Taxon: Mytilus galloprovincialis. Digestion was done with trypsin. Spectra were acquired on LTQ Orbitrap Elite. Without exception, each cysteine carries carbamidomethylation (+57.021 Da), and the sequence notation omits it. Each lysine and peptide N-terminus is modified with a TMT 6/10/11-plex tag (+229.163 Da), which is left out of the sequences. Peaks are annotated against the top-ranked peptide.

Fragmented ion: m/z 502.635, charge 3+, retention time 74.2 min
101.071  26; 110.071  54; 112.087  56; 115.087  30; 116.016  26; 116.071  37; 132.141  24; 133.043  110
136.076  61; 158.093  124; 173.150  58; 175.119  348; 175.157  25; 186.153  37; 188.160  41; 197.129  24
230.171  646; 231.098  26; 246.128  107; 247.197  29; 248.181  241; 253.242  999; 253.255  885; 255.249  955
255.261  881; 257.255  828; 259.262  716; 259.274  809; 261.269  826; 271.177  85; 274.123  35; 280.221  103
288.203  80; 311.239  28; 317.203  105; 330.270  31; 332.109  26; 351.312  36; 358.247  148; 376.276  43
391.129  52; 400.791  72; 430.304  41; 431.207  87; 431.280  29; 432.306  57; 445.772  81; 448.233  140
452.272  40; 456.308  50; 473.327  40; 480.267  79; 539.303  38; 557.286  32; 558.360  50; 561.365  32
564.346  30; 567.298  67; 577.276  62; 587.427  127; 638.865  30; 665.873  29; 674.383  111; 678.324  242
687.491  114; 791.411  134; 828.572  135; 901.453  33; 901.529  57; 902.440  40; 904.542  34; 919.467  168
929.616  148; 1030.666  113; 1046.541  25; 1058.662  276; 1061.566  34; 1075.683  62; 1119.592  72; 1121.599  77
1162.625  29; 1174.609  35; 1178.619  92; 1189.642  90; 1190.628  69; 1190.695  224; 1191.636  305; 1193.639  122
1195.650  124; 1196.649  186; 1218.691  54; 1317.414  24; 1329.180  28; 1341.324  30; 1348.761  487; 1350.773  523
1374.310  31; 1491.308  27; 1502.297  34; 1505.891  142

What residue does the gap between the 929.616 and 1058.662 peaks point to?
The difference is 129.046, which corresponds to glutamate (E), residue mass 129.043.

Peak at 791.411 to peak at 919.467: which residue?
The gap is 128.056, which matches glutamine (Q), residue mass 128.059.

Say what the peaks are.
175.12 y_1 +R, 288.20 y_2 +L, 448.23 y_3 +C, 577.28 y_4 +E, 678.32 y_5 +T, 791.41 y_6 +I, 919.47 y_7 +Q, 587.43 b_1 +K, 358.25 b_2++ +Q, 828.57 b_3 +I, 929.62 b_4 +T, 1058.66 b_5 +E, 1218.69 b_6 +C, 158.09 y_1-NH3, 271.18 y_2-NH3, 431.21 y_3-NH3, 901.45 y_7-H2O, 902.44 y_7-NH3, 456.31 b_4-H2O++, 687.49 a_2, 1030.67 a_5, 1190.70 a_6, 1505.89 parent, 101.07 immonium Q, 112.09 immonium R-NH3, 133.04 immonium C(cam), 230.17 intact tag

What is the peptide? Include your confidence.
KQITECLR - 99%

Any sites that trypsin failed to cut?
The enzyme failed to cut after K1, giving a count of 1.